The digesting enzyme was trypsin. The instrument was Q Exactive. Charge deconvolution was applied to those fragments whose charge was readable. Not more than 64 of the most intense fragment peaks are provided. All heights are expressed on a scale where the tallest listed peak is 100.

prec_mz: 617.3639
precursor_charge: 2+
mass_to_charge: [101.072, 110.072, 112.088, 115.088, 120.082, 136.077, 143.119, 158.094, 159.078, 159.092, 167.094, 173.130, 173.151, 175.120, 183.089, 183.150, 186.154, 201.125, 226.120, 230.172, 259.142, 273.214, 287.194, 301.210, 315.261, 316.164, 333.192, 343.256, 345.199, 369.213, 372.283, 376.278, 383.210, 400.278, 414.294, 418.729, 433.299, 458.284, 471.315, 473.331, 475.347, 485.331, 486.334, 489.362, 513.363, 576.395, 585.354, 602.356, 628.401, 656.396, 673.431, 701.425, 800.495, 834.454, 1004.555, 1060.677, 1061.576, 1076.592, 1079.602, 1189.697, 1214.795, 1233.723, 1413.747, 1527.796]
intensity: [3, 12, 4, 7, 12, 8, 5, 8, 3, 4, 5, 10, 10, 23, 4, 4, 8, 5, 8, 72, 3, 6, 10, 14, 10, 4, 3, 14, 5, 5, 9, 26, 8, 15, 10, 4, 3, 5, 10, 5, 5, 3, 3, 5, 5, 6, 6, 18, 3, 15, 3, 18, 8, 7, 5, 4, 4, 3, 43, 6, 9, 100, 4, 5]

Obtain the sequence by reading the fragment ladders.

The precursor's neutral mass is 1232.713 Da, given m/z 617.3639 and charge 2+.

Reading from the C-terminal end, the y series starts at water plus a proton (19.018):
y1 175.120: +156.102 = R
y3 333.192: +158.072 = a gap, perhaps A + S, or G + T
y 834.454: +501.262 = a gap (residues unknown)
Subtracting the last y ion from MH+: 399.27 = a gap, perhaps A + V, or G + L/I, after taking off the terminal +229.16

b fragments, read from the N-terminus, starting with one proton (1.007):
b1 287.194: +286.187 = G with the terminal +229.16
b2 400.278: +113.084 = L/I
b3 471.315: +71.037 = A
b4 602.356: +131.041 = M
b5 701.425: +99.069 = V
b6 800.495: +99.070 = V

The complement of y 333.192 lies 101.04 from b 800.495: T

What the steps support is [+229.1629]-GLAMVVT<gap 158.072>R; they leave the rest open. Read L as L or I.

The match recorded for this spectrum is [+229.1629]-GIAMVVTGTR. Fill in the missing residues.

158.072 Da is GT, whose residues add up to 158.069.
Whole peptide: calculated 1232.711 Da, measured 1232.713.

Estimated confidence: very strong
Fragment annotation: 175.120 [y1], 333.192 [y3], 834.454 [y8], 287.194 [b1], 400.278 [b2], 471.315 [b3], 602.356 [b4], 701.425 [b5], 800.495 [b6], 158.094 [y1-NH3], 259.142 [y2-NH3], 316.164 [y3-NH3], 372.283 [a2], 673.431 [a5], 1233.723 [precursor], 112.088 [imm. R-NH3], 230.172 [tag ion]